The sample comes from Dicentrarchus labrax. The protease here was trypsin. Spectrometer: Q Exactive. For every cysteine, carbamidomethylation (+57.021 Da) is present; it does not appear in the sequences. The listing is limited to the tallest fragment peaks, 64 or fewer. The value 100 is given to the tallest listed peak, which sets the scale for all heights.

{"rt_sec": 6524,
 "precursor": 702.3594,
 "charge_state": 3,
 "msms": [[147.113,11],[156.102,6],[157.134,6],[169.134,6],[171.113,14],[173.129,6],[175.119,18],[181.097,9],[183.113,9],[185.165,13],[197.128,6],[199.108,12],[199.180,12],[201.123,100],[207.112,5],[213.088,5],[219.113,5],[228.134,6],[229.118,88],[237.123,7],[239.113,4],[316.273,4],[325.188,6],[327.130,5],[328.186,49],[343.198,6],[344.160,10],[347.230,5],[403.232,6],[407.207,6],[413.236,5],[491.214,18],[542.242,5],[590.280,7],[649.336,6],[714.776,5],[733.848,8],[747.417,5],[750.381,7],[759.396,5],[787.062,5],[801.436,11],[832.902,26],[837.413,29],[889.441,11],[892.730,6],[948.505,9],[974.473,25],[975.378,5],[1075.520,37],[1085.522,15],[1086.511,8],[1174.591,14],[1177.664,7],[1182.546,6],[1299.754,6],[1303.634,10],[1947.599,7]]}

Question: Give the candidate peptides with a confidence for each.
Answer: DIVLPTYEVTHSTLETMR (99%)

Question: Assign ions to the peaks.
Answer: PT-CO internal 171.11 | y1 175.12 | PT-H2O internal 181.10 | PT internal 199.11 | a2 201.12 | b2 229.12 | TH internal 239.11 | b3 328.19 | y3 407.21 | PTYE internal 491.21 | PTYEV internal 590.28 | y5 649.34 | y12^2+ 733.85 | y6 750.38 | y14^2+ 832.90 | y7 837.41 | y15^2+ 889.44 | y8 974.47 | y9 1075.52 | y10 1174.59 | y11 1303.63
Probable co-eluting peptide: LTQIFPEDISLK [z=2] - y1 147.11 | b3 343.20 | y3 347.23 | y7 801.44 | y8 948.51